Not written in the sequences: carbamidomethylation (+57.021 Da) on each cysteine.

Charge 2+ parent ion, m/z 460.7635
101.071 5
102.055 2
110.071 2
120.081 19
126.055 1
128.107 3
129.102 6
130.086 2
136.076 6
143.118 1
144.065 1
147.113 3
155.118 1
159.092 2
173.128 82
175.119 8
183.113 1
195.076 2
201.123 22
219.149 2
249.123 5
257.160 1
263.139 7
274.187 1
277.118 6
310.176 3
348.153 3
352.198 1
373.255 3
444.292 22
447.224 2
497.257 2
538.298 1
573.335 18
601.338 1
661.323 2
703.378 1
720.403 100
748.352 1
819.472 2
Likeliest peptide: TVFEAVVR (99%)
Modified residues: none
Formula: C42H69N11O12
Mass error: -0.3 ppm
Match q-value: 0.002
Measured neutral mass: 919.512 Da
Annotated peaks: 720.403 (y6) | 173.128 (a2) | 201.123 (b2) | 444.292 (y4) | 120.081 (imm F) | 573.335 (y5) | 175.119 (y1) | 277.118 (int FE) | 249.123 (int FE-CO) | 348.153 (int FEA) | 373.255 (y3) | 102.055 (imm E) | 447.224 (int VFEA) | 819.472 (y7) | 274.187 (y2) | 257.160 (y2-NH3) | 703.378 (y6-NH3) | 183.113 (b2-H2O)

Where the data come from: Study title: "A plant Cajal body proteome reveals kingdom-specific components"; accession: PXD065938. The sample analysed here came from Nicotiana benthamiana. The study isolates plant Cajal bodies from Nicotiana benthamiana leaves by fluorescence-activated nuclei and particle sorting of coilin-GFP-labelled particles and profiles them by label-free proteomics against nuclear input and negative-control samples. TurboID proximity labelling with Cajal body proteins as baits, against free TurboID, complements the isolated proteome. The deposited runs are search-engine peak list partitions, each pooling spectra from all samples of one experiment. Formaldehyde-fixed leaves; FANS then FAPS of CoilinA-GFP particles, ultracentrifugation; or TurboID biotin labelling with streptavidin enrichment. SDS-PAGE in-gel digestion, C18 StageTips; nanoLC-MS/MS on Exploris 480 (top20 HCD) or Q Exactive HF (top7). The digesting enzyme was trypsin. Processing: isotope clusters collapsed and converted to charge 1; other peaks left as measured.